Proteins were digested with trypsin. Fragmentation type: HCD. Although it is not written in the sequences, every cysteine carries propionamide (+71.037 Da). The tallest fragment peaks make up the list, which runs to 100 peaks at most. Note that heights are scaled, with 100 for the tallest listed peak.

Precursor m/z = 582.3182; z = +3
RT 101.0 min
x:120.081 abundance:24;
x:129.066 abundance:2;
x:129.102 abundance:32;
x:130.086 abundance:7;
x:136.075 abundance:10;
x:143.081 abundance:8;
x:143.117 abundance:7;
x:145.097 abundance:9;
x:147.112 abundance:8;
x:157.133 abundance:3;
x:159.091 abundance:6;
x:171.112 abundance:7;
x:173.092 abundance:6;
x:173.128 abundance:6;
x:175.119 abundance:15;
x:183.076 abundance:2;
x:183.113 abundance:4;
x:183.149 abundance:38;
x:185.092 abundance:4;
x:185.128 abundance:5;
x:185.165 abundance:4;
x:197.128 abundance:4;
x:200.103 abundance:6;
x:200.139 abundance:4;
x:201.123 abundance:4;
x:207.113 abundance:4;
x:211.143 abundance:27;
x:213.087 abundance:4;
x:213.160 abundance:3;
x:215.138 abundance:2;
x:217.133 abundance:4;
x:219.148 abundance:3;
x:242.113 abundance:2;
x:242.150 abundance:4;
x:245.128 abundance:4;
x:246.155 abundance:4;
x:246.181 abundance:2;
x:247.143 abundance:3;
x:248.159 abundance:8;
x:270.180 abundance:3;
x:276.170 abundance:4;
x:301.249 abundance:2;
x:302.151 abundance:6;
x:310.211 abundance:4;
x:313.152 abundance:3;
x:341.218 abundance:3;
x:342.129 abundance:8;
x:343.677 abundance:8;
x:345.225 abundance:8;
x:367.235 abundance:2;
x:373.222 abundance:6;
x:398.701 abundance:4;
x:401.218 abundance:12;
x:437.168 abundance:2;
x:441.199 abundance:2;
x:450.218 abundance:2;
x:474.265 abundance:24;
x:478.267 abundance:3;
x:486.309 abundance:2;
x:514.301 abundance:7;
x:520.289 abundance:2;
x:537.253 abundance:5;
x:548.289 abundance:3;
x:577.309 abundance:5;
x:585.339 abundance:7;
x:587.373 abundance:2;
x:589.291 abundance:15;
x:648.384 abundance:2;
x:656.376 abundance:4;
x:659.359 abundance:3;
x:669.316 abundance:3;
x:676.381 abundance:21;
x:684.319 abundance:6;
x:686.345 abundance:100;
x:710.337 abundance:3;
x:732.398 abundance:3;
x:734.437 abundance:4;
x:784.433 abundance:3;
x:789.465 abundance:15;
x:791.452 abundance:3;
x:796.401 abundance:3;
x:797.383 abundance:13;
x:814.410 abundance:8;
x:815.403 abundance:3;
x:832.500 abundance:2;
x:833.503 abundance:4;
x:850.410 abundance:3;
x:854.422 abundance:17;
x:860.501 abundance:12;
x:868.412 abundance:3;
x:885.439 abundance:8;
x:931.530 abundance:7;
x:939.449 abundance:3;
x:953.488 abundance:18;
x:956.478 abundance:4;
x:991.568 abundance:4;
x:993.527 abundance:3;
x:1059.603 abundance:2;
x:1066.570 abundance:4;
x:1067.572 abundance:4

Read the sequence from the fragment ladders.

The precursor at m/z 582.3182, charge 3+, has a neutral mass of 1743.933 Da.

y series read C-terminus first; origin at water plus a proton (19.018):
y1 175.119: +156.101 = R
y2 246.155: +71.036 = A
y3 345.225: +99.070 = V
y4 474.265: +129.040 = E
y5 589.291: +115.026 = D
y6 686.345: +97.054 = P
y7 814.410: +128.065 = Q
y8 885.439: +71.029 = A
y9 956.478: +71.039 = A
Last y ion to whole peptide (MH+): 788.46 = residues left unassigned

The b series goes from the N-terminus, and its starting value is a proton (1.007):
b2 276.170: +275.163 = maybe F + K; order not shown
b3 373.222: +97.052 = P
b4 520.289: +147.067 = F
b5 577.309: +57.020 = G
b6 676.381: +99.072 = V
b7 789.465: +113.084 = L/I
b8 860.501: +71.036 = A
b9 931.530: +71.029 = A
b10 1059.603: +128.073 = Q

So far the sequence reads [275.163 Da]PFGVLAAQPDEVAR, with masses in place of the unread parts. Each L may be isoleucine.

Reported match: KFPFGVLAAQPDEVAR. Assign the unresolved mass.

275.163 Da is KF, whose residues add up to 275.163.
Calculated mass 1743.931 Da; observed 1743.933 Da.

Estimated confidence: 0.99
Assignments: F immonium at 120.081, int. AA at 143.081, int. VA-CO at 143.117, int. LA-CO at 157.133, int. VA at 171.112, y1 at 175.119, int. PD-CO at 185.092, int. LA at 185.128, int. VL-CO at 185.165, int. AQ at 200.103, int. PD at 213.087, int. VL at 213.160, int. FP-CO at 217.133, int. FP at 245.128, y2 at 246.155, int. GVL at 270.180, b2 at 276.170, int. PFG at 302.151, int. GVLA at 341.218, int. PDE at 342.129, y6(2+) at 343.677, y3 at 345.225, b3 at 373.222, y7-H2O(2+) at 398.701, int. PFGV at 401.218, int. PDEV at 441.199, y4 at 474.265, int. PFGVL at 514.301, b4 at 520.289, b5 at 577.309, int. PFGVLA at 585.339, y5 at 589.291, a6 at 648.384, b6-NH3 at 659.359, y6-NH3 at 669.316, b6 at 676.381, y6 at 686.345, b7 at 789.465, y7-H2O at 796.401, y7-NH3 at 797.383, y7 at 814.410, b8 at 860.501, y8-NH3 at 868.412, y8 at 885.439, b9 at 931.530, y9-NH3 at 939.449, y9 at 956.478, b10 at 1059.603